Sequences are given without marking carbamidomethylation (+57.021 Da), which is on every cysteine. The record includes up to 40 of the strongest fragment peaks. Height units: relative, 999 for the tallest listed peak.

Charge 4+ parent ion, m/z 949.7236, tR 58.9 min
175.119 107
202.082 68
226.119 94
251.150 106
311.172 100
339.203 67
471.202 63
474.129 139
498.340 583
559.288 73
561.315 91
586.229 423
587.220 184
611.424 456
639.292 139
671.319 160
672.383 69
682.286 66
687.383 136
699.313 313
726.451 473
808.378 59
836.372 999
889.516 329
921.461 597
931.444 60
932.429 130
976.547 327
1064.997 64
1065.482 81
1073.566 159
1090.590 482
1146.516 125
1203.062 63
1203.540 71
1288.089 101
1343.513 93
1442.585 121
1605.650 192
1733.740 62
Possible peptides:
#1 CTDN(-17.03)LDDPSRADVYKPQLGYISTLNSYDLPILR (confidence 65%)
#2 something unlisted (confidence 35%)
Measured neutral mass: 3794.865 Da
Assignments: y1 175.119, internal NS 202.082, internal PQ 226.119, internal PQL 339.203, b4 474.129, y4 498.340, internal PQLGY 559.288, y5 611.424, y6 726.451, y7 889.516, y8 976.547, y9-NH3 1073.566, y9 1090.590, b20^2+ 1146.516, b21^2+ 1203.062, b23-H2O^2+ 1288.089, b12 1343.513, b13 1442.585, b14 1605.650, b15 1733.740

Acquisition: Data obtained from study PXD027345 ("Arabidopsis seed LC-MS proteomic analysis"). Material from Arabidopsis thaliana was analysed. The study follows total protein levels in Arabidopsis seeds at five physiological stages of germination: dry seed and 6, 26, 48 and 72 hours after imbibition, each in three biological replicates. The proteome was compared with total and polysome-associated mRNA from the same extracts to test whether changes in polysome association precede changes in protein abundance. Sample conditions: strain: Columbia-0; material: germinating seeds; genotype: wild type; extract: total protein, chloroform/methanol precipitation, tryptic digest. Cleaved with trypsin. The instrument in this experiment was Q Exactive HF; ions were fragmented by HCD.